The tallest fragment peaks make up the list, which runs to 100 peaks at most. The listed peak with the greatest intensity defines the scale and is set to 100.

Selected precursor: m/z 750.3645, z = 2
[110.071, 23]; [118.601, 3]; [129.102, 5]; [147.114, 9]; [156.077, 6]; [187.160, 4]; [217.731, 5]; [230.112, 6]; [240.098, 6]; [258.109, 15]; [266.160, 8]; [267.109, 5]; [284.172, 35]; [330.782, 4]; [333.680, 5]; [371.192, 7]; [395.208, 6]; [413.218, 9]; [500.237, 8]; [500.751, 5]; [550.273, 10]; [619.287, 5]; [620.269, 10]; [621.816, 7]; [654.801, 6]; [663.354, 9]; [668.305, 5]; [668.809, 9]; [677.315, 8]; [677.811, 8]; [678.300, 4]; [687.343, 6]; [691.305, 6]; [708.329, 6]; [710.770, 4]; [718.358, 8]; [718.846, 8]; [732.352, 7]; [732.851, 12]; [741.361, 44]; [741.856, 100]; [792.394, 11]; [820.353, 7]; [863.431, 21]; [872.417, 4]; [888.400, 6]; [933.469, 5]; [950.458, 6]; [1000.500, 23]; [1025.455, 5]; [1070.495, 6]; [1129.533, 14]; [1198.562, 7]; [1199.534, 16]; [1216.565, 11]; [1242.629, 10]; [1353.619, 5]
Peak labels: {"precursor-17^2": 741.86, "precursor-18^2": 741.36, "y2": 284.17, "immonium H": 110.07, "y8": 1000.50, "y7": 863.43, "b10-17": 1199.53, "b2": 258.11, "y9": 1129.53, "y6": 792.39, "b10": 1216.57, "y10": 1242.63, "y4": 550.27, "b5-17": 620.27, "y3": 413.22, "b11-17^2": 668.81, "y5": 663.35, "y1": 147.11, "b4": 500.24, "y2-18": 266.16, "y11-17^2": 677.81, "b11^2": 677.32, "b10-18": 1198.56, "b7-17": 820.35, "b3": 371.19, "y10^2": 621.82, "a2": 230.11, "b2-18": 240.10, "b8": 950.46, "b9-17": 1070.50, "b6": 708.33, "b6-17": 691.31, "y3-18": 395.21, "b11-18^2": 668.31, "y8^2": 500.75, "b5-18": 619.29, "y1-18": 129.10, "b11": 1353.62, "internal EH": 267.11}
Best candidate: QELEHAELHEHK - near certain
Modifications: none
Elemental formula: C64H98N20O22
Theoretical neutral mass: 1498.7165 Da
Mass error: -1.3 ppm
Share of listed intensity explained: 83%
Backbone bonds with an ion: 10 of 11
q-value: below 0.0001
Neutral mass: 1498.714 Da
Stretches of unproven order: Q1-E2

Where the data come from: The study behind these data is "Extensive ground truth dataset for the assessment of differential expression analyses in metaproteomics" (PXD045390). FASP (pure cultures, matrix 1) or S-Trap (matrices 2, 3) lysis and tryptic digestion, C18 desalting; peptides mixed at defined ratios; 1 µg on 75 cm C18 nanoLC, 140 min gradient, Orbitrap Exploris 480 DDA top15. Protein cleavage by trypsin. Setup: Orbitrap Exploris 480, HCD.